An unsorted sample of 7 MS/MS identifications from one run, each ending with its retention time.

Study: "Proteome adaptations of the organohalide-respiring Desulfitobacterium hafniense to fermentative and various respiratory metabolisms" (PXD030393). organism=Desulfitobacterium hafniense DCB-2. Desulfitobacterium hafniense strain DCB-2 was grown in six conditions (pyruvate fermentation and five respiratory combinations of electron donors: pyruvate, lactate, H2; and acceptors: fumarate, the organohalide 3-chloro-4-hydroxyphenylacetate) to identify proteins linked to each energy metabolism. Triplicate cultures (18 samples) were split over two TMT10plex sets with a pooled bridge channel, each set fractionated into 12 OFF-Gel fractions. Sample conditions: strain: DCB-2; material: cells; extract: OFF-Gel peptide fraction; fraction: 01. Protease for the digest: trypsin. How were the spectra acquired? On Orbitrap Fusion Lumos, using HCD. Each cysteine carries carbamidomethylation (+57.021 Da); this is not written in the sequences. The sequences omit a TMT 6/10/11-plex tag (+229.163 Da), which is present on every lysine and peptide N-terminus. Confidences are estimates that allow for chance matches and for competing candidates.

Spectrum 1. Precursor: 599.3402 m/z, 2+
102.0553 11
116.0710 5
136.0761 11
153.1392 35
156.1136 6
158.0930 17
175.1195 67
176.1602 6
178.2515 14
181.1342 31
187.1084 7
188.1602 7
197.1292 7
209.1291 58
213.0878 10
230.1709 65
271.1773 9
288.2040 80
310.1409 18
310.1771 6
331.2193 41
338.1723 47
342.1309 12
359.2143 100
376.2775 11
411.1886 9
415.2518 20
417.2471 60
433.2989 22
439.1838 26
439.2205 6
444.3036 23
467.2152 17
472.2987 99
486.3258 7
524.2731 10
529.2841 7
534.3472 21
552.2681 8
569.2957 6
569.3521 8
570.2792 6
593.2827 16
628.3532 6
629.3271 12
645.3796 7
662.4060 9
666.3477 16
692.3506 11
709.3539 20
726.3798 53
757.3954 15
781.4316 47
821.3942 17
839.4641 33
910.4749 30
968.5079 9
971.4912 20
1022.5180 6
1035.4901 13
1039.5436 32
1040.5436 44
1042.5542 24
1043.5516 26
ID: ELPPDELR
Match probability: 0.99
Peak labels: E immonium 102.06, y1-NH3+ 158.09, y1+ 175.12, int PD 213.09, intact tag 230.17, y2-NH3+ 271.18, y2+ 288.20, int PPD 310.14, a1+ 331.22, int PDE 342.13, b1+ 359.21, y3+ 417.25, int PPDE 439.18, a2+ 444.30, b2+ 472.30, int PPDEL 552.27, b3+ 569.35, y5+ 629.33, y6-NH3+ 709.35, y6+ 726.38, b5+ 781.43, y7+ 839.46, b6+ 910.47
RT (min): 71.9

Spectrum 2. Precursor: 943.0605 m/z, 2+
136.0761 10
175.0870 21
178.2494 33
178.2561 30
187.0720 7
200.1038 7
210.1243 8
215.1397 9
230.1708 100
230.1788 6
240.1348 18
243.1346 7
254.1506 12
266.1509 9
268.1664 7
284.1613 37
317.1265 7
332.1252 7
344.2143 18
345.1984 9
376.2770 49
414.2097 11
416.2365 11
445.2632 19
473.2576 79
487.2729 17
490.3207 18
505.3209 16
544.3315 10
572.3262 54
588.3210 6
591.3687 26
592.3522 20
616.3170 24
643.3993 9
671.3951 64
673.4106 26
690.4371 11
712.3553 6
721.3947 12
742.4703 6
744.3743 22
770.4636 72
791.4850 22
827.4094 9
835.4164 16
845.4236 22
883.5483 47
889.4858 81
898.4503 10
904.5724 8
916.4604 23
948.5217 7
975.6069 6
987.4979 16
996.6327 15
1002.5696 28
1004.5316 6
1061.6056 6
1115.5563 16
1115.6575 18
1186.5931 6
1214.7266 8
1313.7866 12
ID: NEVVVILPAESEK
Match probability: 0.99
Peak labels: intact tag 230.17, b1+ 344.21, y1+ 376.28, a2+ 445.26, b2+ 473.26, y2+ 505.32, a3+ 544.33, b3+ 572.33, y3+ 592.35, a4+ 643.40, b4+ 671.40, y4+ 721.39, a5+ 742.47, b5+ 770.46, b6+ 883.55, y6+ 889.49, b7+ 996.63, y7+ 1002.57, y8+ 1115.66, y9+ 1214.73, y10+ 1313.79
RT (min): 94.3

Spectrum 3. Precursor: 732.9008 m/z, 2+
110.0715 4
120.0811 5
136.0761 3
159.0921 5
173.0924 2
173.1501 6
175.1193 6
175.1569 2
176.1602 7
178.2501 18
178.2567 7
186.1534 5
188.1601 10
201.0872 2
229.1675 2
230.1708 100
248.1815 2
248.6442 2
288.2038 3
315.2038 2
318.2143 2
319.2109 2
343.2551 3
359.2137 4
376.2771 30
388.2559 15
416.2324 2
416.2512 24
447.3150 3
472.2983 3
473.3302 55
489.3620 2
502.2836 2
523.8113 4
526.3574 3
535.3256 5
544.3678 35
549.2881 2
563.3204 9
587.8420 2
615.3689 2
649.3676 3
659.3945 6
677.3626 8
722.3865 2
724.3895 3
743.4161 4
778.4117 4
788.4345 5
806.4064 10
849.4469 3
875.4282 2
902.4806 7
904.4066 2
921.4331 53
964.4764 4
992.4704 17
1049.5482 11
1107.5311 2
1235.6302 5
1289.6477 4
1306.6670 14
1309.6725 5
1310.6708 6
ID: WFNEDAPK
Match probability: 0.99
Peak labels: F immonium 120.08, W immonium 159.09, intact tag 230.17, y1+ 376.28, a1+ 388.26, b1+ 416.25, y2+ 473.33, y3-H2O+ 526.36, a2+ 535.33, y3+ 544.37, b2+ 563.32, a3+ 649.37, y4+ 659.39, b3+ 677.36, parent-NH3++ 724.39, a4+ 778.41, y5+ 788.43, b4+ 806.41, y6+ 902.48, b5-NH3+ 904.41, b5+ 921.43, a6+ 964.48, b6+ 992.47, y7+ 1049.55
RT (min): 84.9

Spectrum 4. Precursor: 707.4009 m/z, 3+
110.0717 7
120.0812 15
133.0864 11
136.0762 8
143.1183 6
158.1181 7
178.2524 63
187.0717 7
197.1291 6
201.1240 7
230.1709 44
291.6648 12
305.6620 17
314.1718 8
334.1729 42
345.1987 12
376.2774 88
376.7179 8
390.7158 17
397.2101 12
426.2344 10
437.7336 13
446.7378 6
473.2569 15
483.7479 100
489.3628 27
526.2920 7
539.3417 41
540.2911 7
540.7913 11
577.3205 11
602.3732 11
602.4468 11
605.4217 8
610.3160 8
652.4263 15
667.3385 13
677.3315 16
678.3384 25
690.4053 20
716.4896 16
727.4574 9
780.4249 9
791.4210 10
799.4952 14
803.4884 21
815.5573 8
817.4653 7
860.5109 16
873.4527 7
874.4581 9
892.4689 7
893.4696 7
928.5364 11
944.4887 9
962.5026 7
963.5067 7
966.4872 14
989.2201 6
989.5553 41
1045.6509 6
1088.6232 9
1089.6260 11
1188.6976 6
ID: DQHGIADLIEFLYK
Match probability: 0.99
Peak labels: H immonium 110.07, F immonium 120.08, Y immonium 136.08, int AD 187.07, intact tag 230.17, b3++ 305.66, b4++ 334.17, b1+ 345.20, y1+ 376.28, b5++ 390.72, b6++ 426.23, b2+ 473.26, b7++ 483.75, y2+ 539.34, b8++ 540.29, b3+ 610.32, y3+ 652.43, b4+ 667.34, b5+ 780.42, y4+ 799.50, y5+ 928.54, b7+ 966.49
RT (min): 122.4

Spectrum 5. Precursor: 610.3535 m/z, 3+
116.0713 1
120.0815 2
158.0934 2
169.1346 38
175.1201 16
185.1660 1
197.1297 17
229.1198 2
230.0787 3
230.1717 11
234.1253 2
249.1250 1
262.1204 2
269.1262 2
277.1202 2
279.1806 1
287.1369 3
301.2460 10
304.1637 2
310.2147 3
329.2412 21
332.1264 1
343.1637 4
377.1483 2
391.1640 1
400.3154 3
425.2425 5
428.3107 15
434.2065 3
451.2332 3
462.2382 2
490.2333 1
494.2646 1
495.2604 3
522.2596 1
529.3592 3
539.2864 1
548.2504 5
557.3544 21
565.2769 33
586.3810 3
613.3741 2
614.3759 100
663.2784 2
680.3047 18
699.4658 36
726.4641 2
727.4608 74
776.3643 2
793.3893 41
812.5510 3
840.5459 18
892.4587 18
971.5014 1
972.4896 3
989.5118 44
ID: VVEGLLPVLDNFER
Match probability: 0.99
Peak labels: F immonium 120.08, y1-NH3+ 158.09, int PV-CO 169.13, y1+ 175.12, int PV 197.13, int VE 229.12, int DN 230.08, intact tag 230.17, int NF-CO 234.13, int FE-CO 249.13, int NF 262.12, int FE 277.12, y2-NH3+ 287.14, a1+ 301.25, y2+ 304.16, int LPV 310.21, b1+ 329.24, int LDN 343.16, int DNF 377.15, int NFE 391.16, a2+ 400.32, int PVLD 425.24, b2+ 428.31, y3-NH3+ 434.21, y3+ 451.23, int LDNF 490.23, y8++ 495.26, a3+ 529.36, int PVLDN 539.29, y4-NH3+ 548.25, b3+ 557.35, y4+ 565.28, a4+ 586.38, b4+ 614.38, y5-NH3+ 663.28, y5+ 680.30, a5+ 699.47, b5+ 727.46, y6-NH3+ 776.36, y6+ 793.39, a6+ 812.55, b6+ 840.55, y7+ 892.46, y8-H2O+ 971.50, y8-NH3+ 972.49, y8+ 989.51
RT (min): 122.2

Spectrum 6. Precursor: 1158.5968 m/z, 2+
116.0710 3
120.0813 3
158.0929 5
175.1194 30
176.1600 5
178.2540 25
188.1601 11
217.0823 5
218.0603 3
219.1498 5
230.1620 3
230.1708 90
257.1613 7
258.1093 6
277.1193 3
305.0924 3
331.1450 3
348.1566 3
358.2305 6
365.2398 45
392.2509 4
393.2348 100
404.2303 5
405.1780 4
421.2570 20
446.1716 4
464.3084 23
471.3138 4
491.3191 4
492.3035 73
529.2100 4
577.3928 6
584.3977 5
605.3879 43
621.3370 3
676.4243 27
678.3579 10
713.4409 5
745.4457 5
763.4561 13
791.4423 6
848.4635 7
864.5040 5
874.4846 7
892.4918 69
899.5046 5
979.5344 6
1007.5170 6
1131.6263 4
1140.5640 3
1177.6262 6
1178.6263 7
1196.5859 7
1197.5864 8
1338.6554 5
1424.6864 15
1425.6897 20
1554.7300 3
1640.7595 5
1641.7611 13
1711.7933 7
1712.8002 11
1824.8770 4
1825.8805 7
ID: YVLASESCGLDTIGAEFVR
Match probability: 0.99
Peak labels: F immonium 120.08, y1-NH3+ 158.09, y1+ 175.12, int SE 217.08, int CG 218.06, intact tag 230.17, y2-NH3+ 257.16, int GAE 258.11, int EF 277.12, int SCG 305.09, int CGL 331.15, int AEF 348.16, a1+ 365.24, b1+ 393.23, y3-NH3+ 404.23, int GAEF 405.18, y3+ 421.26, int CGLD 446.17, a2+ 464.31, b2+ 492.30, a3+ 577.39, b3+ 605.39, y5+ 621.34, b4+ 676.42, y6+ 678.36, b5-H2O+ 745.45, b5+ 763.46, y7+ 791.44, a6+ 864.50, b6-H2O+ 874.48, b6+ 892.49, b7+ 979.53, y9+ 1007.52, y11+ 1177.63, y11+ isotope 1178.63, b9+ 1196.59, b9+ isotope 1197.59, b11+ 1424.69, b11+ isotope 1425.69, y15+ 1640.76, y16+ 1711.79, y16+ isotope 1712.80, y17+ 1824.88, y17+ isotope 1825.88
RT (min): 109.9

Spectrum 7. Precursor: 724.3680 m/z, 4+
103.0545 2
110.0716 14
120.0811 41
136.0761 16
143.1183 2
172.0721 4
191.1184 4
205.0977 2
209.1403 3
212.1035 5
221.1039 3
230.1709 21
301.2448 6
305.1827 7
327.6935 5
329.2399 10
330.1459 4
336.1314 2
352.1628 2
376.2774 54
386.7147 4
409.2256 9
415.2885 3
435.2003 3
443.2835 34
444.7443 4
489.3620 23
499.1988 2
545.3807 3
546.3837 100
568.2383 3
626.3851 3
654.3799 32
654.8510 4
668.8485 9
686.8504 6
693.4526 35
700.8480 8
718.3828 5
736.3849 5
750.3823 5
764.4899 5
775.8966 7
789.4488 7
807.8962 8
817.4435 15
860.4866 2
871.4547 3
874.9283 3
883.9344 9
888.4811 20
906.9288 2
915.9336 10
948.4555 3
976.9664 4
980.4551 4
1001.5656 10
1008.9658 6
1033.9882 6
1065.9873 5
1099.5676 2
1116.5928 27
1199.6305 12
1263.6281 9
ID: VNPNYALDM(+15.99)HVDTDEGNAFGLK
Match probability: 0.99
Peak labels: H immonium 110.07, F immonium 120.08, Y immonium 136.08, int GN 172.07, int FG 205.10, int NP 212.10, intact tag 230.17, a1+ 301.24, b1+ 329.24, int HVD 352.16, y1+ 376.28, a2+ 415.29, b2+ 443.28, y2+ 489.36, int DM(+15.99)HV 499.20, y3+ 546.38, a4+ 626.39, b4+ 654.38, y4+ 693.45, b10++ 700.85, b11++ 750.38, y5+ 764.49, a5+ 789.45, b12++ 807.90, b5+ 817.44, a6+ 860.49, b6-NH3+ 871.45, b6+ 888.48, b14-H2O++ 906.93, b14++ 915.93, b15++ 980.46, b7+ 1001.57, b16++ 1008.97, b17++ 1065.99, b8-NH3+ 1099.57, b8+ 1116.59, b9-CH4SO+ 1199.63, b9+ 1263.63
RT (min): 91.6